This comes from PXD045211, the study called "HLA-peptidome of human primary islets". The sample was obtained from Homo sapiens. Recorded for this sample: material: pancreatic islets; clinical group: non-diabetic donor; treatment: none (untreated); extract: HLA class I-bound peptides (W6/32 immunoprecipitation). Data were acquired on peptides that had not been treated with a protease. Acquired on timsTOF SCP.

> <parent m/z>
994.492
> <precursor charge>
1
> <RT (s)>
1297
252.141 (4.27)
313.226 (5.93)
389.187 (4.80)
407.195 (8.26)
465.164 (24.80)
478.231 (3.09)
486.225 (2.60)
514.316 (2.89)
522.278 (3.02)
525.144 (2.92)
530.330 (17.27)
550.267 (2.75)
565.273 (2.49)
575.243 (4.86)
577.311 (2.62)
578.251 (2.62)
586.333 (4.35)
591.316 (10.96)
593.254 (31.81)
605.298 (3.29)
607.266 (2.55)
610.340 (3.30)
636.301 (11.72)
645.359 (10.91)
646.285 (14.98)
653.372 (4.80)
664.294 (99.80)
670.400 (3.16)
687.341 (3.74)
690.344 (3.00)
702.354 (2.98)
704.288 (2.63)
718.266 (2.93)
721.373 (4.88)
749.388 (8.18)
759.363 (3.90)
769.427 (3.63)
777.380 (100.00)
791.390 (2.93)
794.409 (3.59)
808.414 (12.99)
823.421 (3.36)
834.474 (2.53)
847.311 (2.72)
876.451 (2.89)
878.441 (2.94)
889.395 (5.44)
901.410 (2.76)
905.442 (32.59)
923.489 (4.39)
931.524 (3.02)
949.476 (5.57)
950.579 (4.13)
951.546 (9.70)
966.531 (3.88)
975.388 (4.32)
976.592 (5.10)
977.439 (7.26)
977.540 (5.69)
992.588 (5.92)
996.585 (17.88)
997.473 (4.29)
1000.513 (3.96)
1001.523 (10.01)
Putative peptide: GEYDKAIQA
Match probability: 0.99
Competing matches: none in contention
Modifications: none; Bonds covered: 7 of 8; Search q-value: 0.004; From protein: Superkiller complex protein 3 (SKIC3, Q6PGP7); Position in protein: 1034-1042; Species: Homo sapiens; Residues whose order the peaks leave open: G1-E2
Peak assignments: 530.330 is y5+; 645.359 is y6+; 808.414 is y7+; 465.164 is b4+; 593.254 is b5+; 664.294 is b6+; 777.380 is b7+; 905.442 is b8+; 791.390 is y7-NH3+; 575.243 is b5-H2O+; 646.285 is b6-H2O+; 759.363 is b7-H2O+; 636.301 is a6+; 749.388 is a7+; 313.226 is int. KAI; 407.195 is int. YDK; 478.231 is int. YDKA